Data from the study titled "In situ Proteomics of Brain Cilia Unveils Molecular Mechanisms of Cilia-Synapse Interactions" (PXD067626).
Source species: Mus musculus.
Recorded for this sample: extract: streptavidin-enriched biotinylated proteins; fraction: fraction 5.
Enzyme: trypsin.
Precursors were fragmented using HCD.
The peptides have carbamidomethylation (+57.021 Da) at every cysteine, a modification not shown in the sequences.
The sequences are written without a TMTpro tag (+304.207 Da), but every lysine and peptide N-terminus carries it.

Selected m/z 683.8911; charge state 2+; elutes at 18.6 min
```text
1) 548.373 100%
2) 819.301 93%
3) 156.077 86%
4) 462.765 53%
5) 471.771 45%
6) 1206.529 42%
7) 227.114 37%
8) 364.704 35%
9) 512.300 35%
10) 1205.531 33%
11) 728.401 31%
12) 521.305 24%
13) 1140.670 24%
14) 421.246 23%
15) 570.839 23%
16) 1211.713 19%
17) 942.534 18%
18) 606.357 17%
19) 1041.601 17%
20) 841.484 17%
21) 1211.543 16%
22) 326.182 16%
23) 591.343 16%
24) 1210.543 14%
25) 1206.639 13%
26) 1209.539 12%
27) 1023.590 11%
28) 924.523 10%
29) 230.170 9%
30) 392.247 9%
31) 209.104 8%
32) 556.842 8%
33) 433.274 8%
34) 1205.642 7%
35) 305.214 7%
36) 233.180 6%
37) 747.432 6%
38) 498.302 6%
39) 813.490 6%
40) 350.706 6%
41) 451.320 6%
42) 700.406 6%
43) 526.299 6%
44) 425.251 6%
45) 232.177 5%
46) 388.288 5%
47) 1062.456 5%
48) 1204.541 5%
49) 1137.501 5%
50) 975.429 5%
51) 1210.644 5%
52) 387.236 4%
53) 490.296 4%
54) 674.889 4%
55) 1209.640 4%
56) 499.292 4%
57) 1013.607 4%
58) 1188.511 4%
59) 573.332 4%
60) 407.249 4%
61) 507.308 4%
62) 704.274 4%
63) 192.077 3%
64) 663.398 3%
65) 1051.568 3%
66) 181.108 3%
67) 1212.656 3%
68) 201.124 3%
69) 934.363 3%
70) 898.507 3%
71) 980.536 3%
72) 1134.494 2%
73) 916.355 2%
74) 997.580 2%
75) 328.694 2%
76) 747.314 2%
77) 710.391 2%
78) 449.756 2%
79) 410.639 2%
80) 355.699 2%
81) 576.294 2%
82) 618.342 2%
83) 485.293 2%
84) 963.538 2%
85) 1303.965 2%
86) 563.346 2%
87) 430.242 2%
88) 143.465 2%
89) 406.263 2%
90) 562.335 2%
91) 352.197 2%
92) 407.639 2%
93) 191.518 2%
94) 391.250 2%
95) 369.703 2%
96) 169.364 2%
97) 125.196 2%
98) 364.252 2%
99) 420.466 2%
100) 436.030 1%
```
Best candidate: QGTHITVVAH [99%]
Modifications: only the fixed ones | Calculated monoisotopic mass: 1365.7689 Da | Intensity explained: 52% | Cleavages seen: 9 of 9 | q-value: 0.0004 | Protein: Pyruvate dehydrogenase E1 component subunit beta, mitochondrial (Pdhb, Q9D051) | Residues: 233-242 | Organism: Mus musculus | Measured neutral mass: 1365.768 Da
Annotated peaks: 156.077 is y1 | 201.124 is internal-TV | 209.104 is y2-18 | 227.114 is y2 | 305.214 is tag ion | 326.182 is y3 | 352.197 is internal-THI | 421.246 is b5^2 | 425.251 is y4 | 430.242 is y8-18^2 | 433.274 is b1 | 462.765 is b6-18^2 | 471.771 is b6^2 | 490.296 is b2 | 512.300 is b7-18^2 | 521.305 is b7^2 | 526.299 is y5 | 563.346 is a3 | 570.839 is b8^2 | 573.332 is b3-18 | 591.343 is b3 | 606.357 is b9^2 | 674.889 is precursor-18^2 | 700.406 is a4 | 710.391 is b4-18 | 728.401 is b4 | 813.490 is a5 | 841.484 is b5 | 924.523 is b6-18 | 942.534 is b6 | 1013.607 is a7 | 1023.590 is b7-18 | 1041.601 is b7 | 1140.670 is b8 | 1211.713 is b9